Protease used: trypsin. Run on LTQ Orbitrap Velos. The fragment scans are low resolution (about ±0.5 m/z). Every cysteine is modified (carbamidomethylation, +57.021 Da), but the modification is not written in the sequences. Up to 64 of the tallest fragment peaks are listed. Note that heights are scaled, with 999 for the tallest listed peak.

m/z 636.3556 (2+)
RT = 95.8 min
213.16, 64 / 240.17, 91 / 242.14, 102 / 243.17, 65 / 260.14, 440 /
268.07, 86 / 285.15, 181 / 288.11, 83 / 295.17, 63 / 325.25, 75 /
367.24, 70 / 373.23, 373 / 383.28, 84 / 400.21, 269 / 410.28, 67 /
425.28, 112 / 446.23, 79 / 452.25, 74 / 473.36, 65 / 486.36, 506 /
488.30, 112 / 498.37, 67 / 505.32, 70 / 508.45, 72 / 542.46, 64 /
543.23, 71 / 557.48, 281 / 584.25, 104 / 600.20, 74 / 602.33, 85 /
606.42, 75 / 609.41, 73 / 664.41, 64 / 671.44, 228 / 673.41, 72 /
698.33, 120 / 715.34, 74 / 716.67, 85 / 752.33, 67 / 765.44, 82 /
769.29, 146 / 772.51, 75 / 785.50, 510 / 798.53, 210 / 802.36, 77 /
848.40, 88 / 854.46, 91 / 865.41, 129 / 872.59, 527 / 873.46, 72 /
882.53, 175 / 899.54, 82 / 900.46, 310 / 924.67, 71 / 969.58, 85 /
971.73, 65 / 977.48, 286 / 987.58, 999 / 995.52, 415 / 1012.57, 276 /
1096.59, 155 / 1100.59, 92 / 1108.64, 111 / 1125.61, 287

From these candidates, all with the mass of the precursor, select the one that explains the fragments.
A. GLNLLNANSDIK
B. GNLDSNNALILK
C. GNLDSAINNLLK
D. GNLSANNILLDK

B - GNLDSNNALILK.

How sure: almost certain
Assignments: [(242.14, "y2-18"), (260.14, "y2"), (268.07, "b3-17"), (285.15, "b3"), (373.23, "y3"), (383.28, "b4-17"), (400.21, "b4"), (486.36, "y4"), (557.48, "y5"), (584.25, "b6-17"), (671.44, "y6"), (698.33, "b7-17"), (715.34, "b7"), (769.29, "b8-17"), (785.50, "y7"), (872.59, "y8"), (873.46, "y8 M+1"), (899.54, "b9"), (969.58, "y9-18"), (987.58, "y9"), (995.52, "b10-17"), (1012.57, "b10"), (1100.59, "y10"), (1108.64, "b11-17"), (1125.61, "b11")]